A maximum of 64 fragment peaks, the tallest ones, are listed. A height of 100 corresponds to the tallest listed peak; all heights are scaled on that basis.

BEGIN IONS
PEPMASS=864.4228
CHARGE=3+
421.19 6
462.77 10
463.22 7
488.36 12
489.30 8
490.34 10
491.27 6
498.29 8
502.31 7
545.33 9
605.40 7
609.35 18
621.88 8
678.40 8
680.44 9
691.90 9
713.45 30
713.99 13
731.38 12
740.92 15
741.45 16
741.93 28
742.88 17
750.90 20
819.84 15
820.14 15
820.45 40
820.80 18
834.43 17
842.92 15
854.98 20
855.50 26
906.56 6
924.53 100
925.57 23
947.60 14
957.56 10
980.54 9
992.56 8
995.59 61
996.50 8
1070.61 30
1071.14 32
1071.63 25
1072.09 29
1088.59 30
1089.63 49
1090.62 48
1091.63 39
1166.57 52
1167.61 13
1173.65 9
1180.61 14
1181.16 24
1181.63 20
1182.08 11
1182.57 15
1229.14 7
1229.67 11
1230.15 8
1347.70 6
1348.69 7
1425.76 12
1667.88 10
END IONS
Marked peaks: y8++ = 463.22, y9++ = 498.29, y5 = 609.35, b6 = 678.40, y6 = 680.44, y13++ = 713.45, b16++ = 834.43, y8 = 924.53, y8 isotope = 925.57, b18-H2O++ = 947.60, y18++ = 957.56, b10 = 980.54, y9 = 995.59, y9 isotope = 996.50, b11 or b22++ = 1166.57, y13 = 1425.76, b16 = 1667.88
Call: SADKFESGTGWPSFVAPFAPDHLK, strong, 90%
Modifications: none
Mass error: -1.0 ppm
Share of listed intensity explained: 33%
Bonds covered: 7 of 23
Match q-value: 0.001
Source protein: Peptide methionine sulfoxide reductase MsrB (msrB, A0A1E7YLS5)
Protein positions: 67-90
Order not fixed by the main ion series: S1-E6, S7-G10, P12-V15, P17-F18, P20-K24

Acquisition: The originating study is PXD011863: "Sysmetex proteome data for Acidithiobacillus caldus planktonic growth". The sample material stems from Acidithiobacillus caldus. The sample: material: planktonic cells. The enzyme used for digestion was trypsin. Note that the instrument was LTQ Orbitrap Elite. Low-resolution MS/MS; allow 0.5 m/z on fragment masses.